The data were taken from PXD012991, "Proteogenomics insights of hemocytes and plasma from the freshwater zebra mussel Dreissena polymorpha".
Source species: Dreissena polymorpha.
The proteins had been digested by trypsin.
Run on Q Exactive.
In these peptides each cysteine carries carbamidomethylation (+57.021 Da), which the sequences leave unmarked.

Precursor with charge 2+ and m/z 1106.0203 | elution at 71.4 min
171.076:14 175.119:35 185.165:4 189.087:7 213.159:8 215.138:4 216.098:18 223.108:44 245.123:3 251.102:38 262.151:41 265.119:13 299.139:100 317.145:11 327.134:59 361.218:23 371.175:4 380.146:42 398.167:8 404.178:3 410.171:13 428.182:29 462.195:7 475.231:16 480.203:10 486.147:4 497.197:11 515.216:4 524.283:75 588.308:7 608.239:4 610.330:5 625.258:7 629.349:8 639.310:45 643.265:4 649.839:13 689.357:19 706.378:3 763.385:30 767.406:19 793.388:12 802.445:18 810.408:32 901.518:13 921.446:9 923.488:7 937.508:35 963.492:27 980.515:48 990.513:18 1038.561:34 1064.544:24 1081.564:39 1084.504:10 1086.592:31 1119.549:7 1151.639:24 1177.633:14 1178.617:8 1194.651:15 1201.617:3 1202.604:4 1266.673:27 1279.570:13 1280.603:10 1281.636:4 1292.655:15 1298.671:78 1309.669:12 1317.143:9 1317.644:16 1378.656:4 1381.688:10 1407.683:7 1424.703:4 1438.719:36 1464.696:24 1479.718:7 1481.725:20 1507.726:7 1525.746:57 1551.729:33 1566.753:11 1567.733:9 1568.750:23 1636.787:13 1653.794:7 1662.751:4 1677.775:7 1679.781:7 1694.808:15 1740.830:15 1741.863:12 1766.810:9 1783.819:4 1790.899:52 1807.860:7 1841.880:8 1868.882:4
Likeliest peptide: YYTSQSGDDLTGLK[+43.0058]DYVSR
Confidence: 90%
Explained intensity: 48%; Source protein: Histidine kinase/HSP90-like ATPase domain-containing protein (DPMN_094843, A0A9D4L5F0); Location: 455-473; Organism: Dreissena polymorpha; Neutral mass: 2210.026 Da; Residues the ladder does not order: none
Assignments:
ion	m/z
int(TS-H2O)	171.076
y1	175.119
int(TS)	189.087
int(LT)	215.138
int(SQ)	216.098
y2-NH3	245.123
y2	262.151
int(YT)	265.119
a2	299.139
int(TSQ)	317.145
b2	327.134
y3	361.218
int(TSQS)	404.178
b3-H2O	410.171
b3	428.182
b4-H2O	497.197
b4	515.216
y4	524.283
b5-H2O	625.258
y5	639.310
b5	643.265
y6-NH3	793.388
y6	810.408
y7	923.488
y8-NH3	963.492
y8	980.515
y9-NH3	1064.544
y9	1081.564
y10-NH3	1177.633
y10	1194.651
y11-NH3	1292.655
y11	1309.669
y12-NH3	1407.683
y12	1424.703
y13-NH3	1464.696
y13	1481.725
y14-NH3	1551.729
y14	1568.750
y15-NH3	1679.781
y16-NH3	1766.810